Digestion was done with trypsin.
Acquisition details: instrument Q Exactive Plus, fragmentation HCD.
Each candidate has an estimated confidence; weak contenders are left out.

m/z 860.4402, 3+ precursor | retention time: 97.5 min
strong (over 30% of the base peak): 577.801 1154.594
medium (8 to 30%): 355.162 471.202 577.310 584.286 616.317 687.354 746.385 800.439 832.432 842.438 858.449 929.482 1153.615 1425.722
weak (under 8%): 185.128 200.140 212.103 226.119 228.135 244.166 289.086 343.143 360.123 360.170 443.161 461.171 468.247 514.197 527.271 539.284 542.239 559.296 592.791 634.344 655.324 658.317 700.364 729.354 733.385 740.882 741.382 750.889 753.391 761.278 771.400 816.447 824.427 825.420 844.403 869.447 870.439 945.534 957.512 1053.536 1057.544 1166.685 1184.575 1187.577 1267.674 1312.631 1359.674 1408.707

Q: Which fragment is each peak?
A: 559.296 y5, 616.317 y6, 687.354 y7, 800.439 y8, 929.482 y9, 1057.544 y11, 1154.594 y12, 577.801 y12(2+), 1267.674 y13, 634.344 y13(2+), 869.447 y17(2+), 185.128 b2, 700.364 b7, 771.400 b8, 842.438 b9, 1053.536 b11, 1184.575 b12, 1312.631 b13, 1425.722 b14, 753.391 b8-18, 824.427 b9-18, 825.420 b9-17, 212.103 PN internal, 226.119 PGA internal, 343.143 PNM internal, 355.162 PGAQ(+0.98) internal, 468.247 PGAQ(+0.98)I internal, 471.202 PNMQ internal, 539.284 PGAQ(+0.98)IA internal, 584.286 PNMQI internal

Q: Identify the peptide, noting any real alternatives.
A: AITGQQTAAPNMQIPGAQ(+0.98)IAGGAQQR, very high

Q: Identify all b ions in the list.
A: b2, b7, b8, b9, b11, b12, b13 and b14.

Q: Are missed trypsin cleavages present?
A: No missed cleavages.

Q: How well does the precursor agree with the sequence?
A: Computed m/z 860.4380, giving +2.6 ppm error.